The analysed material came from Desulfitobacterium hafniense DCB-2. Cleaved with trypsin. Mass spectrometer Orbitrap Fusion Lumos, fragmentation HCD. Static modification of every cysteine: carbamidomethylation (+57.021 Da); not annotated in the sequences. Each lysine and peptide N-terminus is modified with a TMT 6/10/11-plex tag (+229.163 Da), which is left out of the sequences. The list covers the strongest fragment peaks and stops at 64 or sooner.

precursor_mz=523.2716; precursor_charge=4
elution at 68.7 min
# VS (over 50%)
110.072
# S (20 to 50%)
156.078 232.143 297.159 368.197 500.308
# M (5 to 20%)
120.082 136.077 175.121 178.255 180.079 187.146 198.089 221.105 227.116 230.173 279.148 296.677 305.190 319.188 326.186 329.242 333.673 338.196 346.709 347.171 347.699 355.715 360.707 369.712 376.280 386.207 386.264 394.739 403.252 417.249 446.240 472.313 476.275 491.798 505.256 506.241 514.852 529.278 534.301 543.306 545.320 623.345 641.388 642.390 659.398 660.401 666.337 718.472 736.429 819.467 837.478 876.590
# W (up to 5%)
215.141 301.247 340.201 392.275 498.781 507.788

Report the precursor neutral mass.
2089.057 Da, found by subtracting 1.00728 from the m/z and multiplying the difference by 4.

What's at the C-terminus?
Arginine [R].

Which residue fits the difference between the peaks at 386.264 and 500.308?
They sit 114.044 apart, and that matches asparagine (N) (residue mass 114.043).

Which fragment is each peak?
175.121: y1 +R | 232.143: y2 +G | 347.171: y3 +N(deam) | 446.240: y4 +V | 329.242: b1 +V | 386.264: b2 +G | 500.308: b3 +N | 319.188: b4^2+ +H | 369.712: b5^2+ +T | 507.788: b7^2+ +IY | 543.306: b8^2+ +A | 529.278: y5-CH4SO | 666.337: y6-CH4SO | 360.707: b5-H2O^2+ | 417.249: b6-H2O^2+ | 498.781: b7-H2O^2+ | 534.301: b8-H2O^2+ | 301.247: a1 | 472.313: a3 | 187.146: internal TI-CO | 215.141: internal TI | 110.072: imm H | 120.082: imm F | 136.077: imm Y | 230.173: whole tag

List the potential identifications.
VGNHTIYAFQHM(ox)VN(deam)GR
Assignment confidence: probable, 90%
Next best: VGNHTIYAFQH(ox)MVN(deam)GR, outside chance, 10%
The peaks do not settle the modification site.